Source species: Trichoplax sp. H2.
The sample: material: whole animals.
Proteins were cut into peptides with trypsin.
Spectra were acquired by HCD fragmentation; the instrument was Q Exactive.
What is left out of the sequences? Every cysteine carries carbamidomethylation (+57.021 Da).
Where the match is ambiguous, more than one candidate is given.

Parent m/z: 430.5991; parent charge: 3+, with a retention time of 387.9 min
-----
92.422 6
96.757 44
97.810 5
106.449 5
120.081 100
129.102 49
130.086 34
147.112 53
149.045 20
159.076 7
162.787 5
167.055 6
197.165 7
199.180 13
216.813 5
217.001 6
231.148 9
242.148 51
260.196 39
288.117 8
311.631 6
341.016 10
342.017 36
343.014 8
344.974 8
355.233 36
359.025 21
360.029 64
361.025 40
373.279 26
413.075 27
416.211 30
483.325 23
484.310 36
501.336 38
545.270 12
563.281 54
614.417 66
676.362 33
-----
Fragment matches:
147.112: y1
260.196: y2
373.279: y3
501.336: y4
614.417: y5
416.211: b4
563.281: b5
676.362: b6
129.102: y1-H2O
130.086: y1-NH3
483.325: y4-H2O
484.310: y4-NH3
545.270: b5-H2O
159.076: internal SA
242.148: internal LQ
288.117: internal SAE
355.233: internal LLQ
120.081: imm. F
Putative peptide: KSAEFLLQLLK
Certainty: high, 99%
Runners-up: n/a
Modified residues: none | Monoisotopic mass: 1288.7755 Da | Precursor mass error: -0.0 ppm | Cleavages seen: 7 of 10 | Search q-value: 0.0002 | Protein match: Large ribosomal subunit protein uL22 (TRIADDRAFT_37007, B3RI23) | Precursor neutral mass: 1288.775 Da | Stretches of unproven order: K1-E4